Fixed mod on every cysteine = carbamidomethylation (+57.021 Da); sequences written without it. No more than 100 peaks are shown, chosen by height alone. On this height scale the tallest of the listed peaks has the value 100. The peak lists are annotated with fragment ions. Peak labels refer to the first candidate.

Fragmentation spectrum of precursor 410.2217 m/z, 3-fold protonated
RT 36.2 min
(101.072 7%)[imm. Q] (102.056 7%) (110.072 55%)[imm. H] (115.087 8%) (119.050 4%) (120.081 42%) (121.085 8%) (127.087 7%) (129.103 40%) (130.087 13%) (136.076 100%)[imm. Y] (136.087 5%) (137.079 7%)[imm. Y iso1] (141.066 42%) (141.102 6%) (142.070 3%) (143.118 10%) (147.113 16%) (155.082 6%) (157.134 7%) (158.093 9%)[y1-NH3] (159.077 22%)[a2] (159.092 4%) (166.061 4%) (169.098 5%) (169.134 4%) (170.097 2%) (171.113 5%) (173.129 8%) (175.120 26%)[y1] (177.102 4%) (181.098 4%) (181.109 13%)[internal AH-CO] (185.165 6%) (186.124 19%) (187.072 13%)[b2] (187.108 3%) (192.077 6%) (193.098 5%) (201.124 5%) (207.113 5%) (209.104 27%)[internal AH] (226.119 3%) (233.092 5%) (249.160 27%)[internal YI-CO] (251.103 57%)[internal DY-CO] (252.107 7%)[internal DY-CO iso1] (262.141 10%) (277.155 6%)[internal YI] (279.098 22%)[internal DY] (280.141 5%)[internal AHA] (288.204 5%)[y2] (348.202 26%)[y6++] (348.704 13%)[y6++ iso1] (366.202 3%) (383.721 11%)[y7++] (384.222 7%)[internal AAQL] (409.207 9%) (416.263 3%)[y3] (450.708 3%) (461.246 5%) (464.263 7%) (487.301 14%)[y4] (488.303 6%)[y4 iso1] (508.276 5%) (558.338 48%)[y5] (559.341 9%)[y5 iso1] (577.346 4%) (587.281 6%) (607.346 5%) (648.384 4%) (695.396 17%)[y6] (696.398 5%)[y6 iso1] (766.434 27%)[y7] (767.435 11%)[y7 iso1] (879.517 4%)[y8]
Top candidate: ADYIAHAAQLR, 99%
Modifications: none; Calculated monoisotopic mass: 1227.6360 Da; Mass error: +5.9 ppm; Matched intensity: 61%; Bonds covered: 9 of 10; From protein: Heme-binding protein 1 (HEBP1, A0A9L0RVR8); Position in protein: 190-200; Observed mass: 1227.643 Da; Termini: one end was not made by the enzyme; Stretches of unproven order: A1-D2

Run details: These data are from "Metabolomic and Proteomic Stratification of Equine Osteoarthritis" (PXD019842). Sample organism: Equus caballus. Sample conditions: material: synovial fluid; extract: ProteoMiner depleted. The proteins had been digested by trypsin. Acquisition was done on Q Exactive.